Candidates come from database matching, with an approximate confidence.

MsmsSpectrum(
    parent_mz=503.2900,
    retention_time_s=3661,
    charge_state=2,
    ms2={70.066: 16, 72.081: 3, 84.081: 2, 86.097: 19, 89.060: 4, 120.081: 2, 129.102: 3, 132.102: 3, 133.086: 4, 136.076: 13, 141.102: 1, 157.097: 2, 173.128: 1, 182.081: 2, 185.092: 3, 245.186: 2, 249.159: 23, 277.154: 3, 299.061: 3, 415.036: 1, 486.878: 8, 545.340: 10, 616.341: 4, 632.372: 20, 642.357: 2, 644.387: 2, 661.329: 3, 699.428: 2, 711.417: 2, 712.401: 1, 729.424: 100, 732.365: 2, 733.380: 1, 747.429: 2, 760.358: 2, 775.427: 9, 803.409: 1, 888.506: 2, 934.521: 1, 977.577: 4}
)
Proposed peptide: YIPSGIRSL
Match probability: 75%
Lower-ranked matches: YLPSVSARL 20%
More than one sequence is compatible with the scan.
Measured neutral mass: 1004.565 Da
Matched peaks, taking the likeliest candidate: 70.066 = Imm-P, 86.097 = Imm-L/I, 132.102 = y1, 136.076 = Imm-Y, 157.097 = internal PS-CO, 185.092 = internal PS, 249.159 = a2, 277.154 = b2, 545.340 = y5, 632.372 = y6, 711.417 = y7-H2O, 712.401 = y7-NH3, 729.424 = y7

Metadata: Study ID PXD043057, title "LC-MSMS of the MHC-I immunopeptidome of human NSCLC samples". The sample was taken from Homo sapiens. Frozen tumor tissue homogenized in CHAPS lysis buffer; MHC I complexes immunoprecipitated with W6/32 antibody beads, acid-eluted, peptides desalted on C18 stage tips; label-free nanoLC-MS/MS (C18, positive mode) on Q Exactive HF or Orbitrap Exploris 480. A protease was not used on the sample before the peptides were measured.